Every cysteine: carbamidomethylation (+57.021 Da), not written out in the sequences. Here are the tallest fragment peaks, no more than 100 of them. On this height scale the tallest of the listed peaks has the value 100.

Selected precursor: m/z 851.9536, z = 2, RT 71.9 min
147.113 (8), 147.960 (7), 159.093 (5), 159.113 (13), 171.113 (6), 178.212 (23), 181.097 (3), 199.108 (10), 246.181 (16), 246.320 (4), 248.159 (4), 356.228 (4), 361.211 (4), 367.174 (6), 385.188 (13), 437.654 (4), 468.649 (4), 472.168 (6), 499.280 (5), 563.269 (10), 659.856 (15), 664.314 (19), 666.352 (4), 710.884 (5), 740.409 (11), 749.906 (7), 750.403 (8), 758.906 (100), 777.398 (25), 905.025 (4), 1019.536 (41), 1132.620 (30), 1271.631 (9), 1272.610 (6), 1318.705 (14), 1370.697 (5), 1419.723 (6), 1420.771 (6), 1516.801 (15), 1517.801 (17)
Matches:
* SVPTWLK[GG]LTSDDVK (almost certain)
Monoisotopic mass: 1701.8938 Da | Share of listed intensity explained: 80% | Backbone bonds with an ion: 10 of 13 | Source protein: Small ribosomal subunit protein uS15 (RPS13, P62277) | Location: 21-34 | Measured neutral mass: 1701.893 Da | Stretches of unproven order: S1-V2, P3-T4, S10-D11
Labelled peaks: y12++ = 758.906 | y8+ = 1019.536 | y9+ = 1132.620 | y7+ = 777.398 | y6+ = 664.314 | y12+ iso1 = 1517.801 | y2+ = 246.181 | y10++ = 659.856 | y12+ = 1516.801 | y10+ = 1318.705 | a2+ = 159.113 | int PTW = 385.188 | int PTWLK[GG] = 740.409 | int PT = 199.108 | y5+ = 563.269 | y1+ = 147.113 | y12-H2O++ iso1 = 750.403 | y12-H2O++ = 749.906 | int PTW-H2O = 367.174 | int PT-CO = 171.113 | imm W = 159.093 | int LK[GG] = 356.228 | y3+ = 361.211 | int PT-H2O = 181.097

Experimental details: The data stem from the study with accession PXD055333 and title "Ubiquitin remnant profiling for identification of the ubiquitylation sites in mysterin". Species sampled: Homo sapiens. Experimental condition: strain: HEK293T; material: cells; extract: K-ε-GG ubiquitin remnant peptide enrichment. The digesting enzyme was trypsin. MS/MS on Orbitrap Fusion Lumos, fragmentation by HCD.